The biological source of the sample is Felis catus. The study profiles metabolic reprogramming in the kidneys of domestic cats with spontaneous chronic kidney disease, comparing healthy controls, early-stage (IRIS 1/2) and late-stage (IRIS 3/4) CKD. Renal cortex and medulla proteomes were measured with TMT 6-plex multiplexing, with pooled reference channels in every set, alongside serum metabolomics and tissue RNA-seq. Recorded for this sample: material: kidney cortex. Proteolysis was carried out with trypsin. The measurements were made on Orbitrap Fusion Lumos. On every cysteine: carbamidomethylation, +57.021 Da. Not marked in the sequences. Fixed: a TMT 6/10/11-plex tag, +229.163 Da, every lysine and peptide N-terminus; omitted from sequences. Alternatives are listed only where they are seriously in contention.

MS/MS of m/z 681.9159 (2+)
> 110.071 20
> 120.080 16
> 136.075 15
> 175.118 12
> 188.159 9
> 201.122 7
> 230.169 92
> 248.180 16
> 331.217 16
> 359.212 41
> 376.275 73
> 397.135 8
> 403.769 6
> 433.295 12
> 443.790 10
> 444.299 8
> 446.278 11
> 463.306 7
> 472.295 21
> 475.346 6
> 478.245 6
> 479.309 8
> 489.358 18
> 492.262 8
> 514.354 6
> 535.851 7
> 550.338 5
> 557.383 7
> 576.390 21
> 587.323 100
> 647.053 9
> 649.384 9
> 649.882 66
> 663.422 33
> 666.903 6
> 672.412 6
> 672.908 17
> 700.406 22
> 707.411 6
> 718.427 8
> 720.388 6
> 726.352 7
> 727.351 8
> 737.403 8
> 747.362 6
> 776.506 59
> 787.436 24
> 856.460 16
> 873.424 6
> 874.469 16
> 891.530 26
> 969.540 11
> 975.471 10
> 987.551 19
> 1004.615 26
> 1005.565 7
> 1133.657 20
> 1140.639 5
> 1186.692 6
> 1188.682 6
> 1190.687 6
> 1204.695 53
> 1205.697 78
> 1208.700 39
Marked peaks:
201.122,int LS
230.169,whole tag
331.217,a1
359.212,b1
376.275,y1
444.299,a2
472.295,b2
489.358,y2
576.390,y3
587.323,b3
663.422,y4
672.412,a4
672.908,prec-H2O++
700.406,b4
776.506,y5
787.436,b5
856.460,b6-H2O
874.469,b6
891.530,y6
969.540,b7-H2O
987.551,b7
1004.615,y7
Putative peptide: ELDLSSIK
Probability: 99%
Mods: only the fixed ones
Calculated monoisotopic mass: 1361.8172 Da
Intensity explained: 54%
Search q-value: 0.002
Taxon: Felis catus
Neutral mass: 1361.817 Da
Specificity: one end was not made by the enzyme